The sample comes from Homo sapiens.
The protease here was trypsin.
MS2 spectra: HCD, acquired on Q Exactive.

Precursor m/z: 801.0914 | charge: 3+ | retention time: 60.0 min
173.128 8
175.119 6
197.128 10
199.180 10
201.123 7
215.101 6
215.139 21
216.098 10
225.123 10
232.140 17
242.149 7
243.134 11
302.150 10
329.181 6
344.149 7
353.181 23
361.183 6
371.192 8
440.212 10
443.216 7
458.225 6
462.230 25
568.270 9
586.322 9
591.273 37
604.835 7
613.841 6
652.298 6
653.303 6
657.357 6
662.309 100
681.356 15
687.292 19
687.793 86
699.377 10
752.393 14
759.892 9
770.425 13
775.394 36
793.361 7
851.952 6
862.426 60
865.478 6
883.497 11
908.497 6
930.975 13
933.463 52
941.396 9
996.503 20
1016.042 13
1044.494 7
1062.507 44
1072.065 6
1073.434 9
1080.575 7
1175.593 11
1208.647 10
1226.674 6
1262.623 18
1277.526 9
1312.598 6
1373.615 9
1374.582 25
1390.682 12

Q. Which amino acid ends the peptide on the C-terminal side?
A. Arginine, i.e. R.

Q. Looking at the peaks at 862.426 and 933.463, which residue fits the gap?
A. The residue matching the gap of 71.037 is alanine (A), residue mass 71.037.

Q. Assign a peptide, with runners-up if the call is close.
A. ELQSQLALKQSLEASLAETEGR (very strong)

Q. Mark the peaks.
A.
175.119 → y(1)
232.140 → y(2)
361.183 → y(3)
462.230 → y(4)
591.273 → y(5)
662.309 → y(6)
775.394 → y(7)
862.426 → y(8)
933.463 → y(9)
1062.507 → y(10)
1175.593 → y(11)
1262.623 → y(12)
1390.682 → y(13)
759.892 → y(14)^2+
851.952 → y(16)^2+
908.497 → y(17)^2+
1016.042 → y(19)^2+
243.134 → b(2)
371.192 → b(3)
458.225 → b(4)
1226.674 → b(11)
613.841 → b(11)^2+
770.425 → b(14)^2+
1044.494 → y(10)-18
225.123 → b(2)-18
353.181 → b(3)-18
440.212 → b(4)-18
568.270 → b(5)-18
681.356 → b(6)-18
752.393 → b(7)-18
865.478 → b(8)-18
604.835 → b(11)-18^2+
215.139 → a(2)
173.128 → internal-SL-28
201.123 → internal-SL
216.098 → internal-QS
242.149 → internal-LQ
329.181 → internal-LQS

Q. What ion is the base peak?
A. The ion y(6) gives the peak at m/z 662.309; it corresponds to the last 6 residues (AETEGR), charge 1+.

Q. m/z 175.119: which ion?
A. The ion at m/z 175.119 is y(1), corresponding to the last residue (R), charge 1+.

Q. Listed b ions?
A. b2, b3, b4, b11 and b14.

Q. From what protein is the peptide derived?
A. Keratin, type I cytoskeletal 10 (KRT10, P13645), residues 378 to 399.